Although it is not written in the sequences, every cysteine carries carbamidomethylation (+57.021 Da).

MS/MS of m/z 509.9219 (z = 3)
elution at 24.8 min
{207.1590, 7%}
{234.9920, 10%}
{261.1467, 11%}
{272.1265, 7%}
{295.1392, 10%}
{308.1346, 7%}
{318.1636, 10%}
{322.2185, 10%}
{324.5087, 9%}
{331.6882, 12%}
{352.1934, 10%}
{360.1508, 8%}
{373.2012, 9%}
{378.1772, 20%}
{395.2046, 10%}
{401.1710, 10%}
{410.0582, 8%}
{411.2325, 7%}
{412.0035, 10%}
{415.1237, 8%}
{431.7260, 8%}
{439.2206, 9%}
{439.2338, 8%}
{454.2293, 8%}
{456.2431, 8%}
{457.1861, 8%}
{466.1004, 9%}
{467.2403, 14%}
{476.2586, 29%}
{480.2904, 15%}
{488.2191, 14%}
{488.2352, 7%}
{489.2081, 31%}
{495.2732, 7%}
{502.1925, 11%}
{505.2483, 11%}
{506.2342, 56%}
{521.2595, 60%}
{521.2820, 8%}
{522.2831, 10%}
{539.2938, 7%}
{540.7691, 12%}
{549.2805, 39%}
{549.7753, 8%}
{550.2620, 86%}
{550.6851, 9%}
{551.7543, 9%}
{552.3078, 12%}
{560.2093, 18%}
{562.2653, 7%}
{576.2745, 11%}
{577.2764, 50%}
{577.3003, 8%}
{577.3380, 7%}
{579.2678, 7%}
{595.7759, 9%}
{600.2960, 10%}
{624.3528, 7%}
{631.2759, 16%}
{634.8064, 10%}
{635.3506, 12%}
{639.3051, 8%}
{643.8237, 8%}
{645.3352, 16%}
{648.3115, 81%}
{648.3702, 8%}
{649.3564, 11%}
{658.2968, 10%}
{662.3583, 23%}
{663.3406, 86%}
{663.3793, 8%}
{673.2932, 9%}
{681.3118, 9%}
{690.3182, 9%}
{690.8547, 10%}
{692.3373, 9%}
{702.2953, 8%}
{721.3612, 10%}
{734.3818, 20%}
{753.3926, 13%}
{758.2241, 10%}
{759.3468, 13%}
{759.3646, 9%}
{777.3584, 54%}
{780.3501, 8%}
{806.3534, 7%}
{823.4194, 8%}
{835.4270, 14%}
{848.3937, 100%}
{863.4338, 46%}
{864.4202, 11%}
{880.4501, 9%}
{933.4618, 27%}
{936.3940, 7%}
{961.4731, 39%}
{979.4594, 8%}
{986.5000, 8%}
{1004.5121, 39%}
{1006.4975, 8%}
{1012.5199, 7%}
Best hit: QLSTHLAEAAQCAK
Estimated confidence: 99%
Chemical formula: C63H106N20O22S
Monoisotopic mass: 1526.7511 Da
Error: -4.7 ppm
Share of listed intensity explained: 55%
Bonds covered: 10 of 13
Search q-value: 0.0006
Matched peaks:
- y3, 378.1772
- y4, 506.2342
- y5, 577.2764
- y6, 648.3115
- y7, 777.3584
- y8, 848.3937
- y9, 961.4731
- y10²⁺, 549.7753
- y11²⁺, 600.2960
- y12²⁺, 643.8237
- b8, 880.4501
- y4-NH3, 489.2081
- y6-NH3, 631.2759
- y7-H2O, 759.3468
- y10-H2O²⁺, 540.7691
- y12-H2O²⁺, 634.8064
- b5-H2O, 549.2805
- b5-NH3, 550.2620
- b6-H2O, 662.3583
- b6-NH3, 663.3406
- b6-H2O²⁺, 331.6882
- b7-NH3, 734.3818
- b8-NH3, 863.4338
- b8-H2O²⁺, 431.7260
- b9-H2O, 933.4618
- b9-H2O²⁺, 467.2403
- b10-H2O, 1004.5121
- AEA internal, 272.1265

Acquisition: Protease for the digest: trypsin. The mass spectrometer was timsTOF Pro.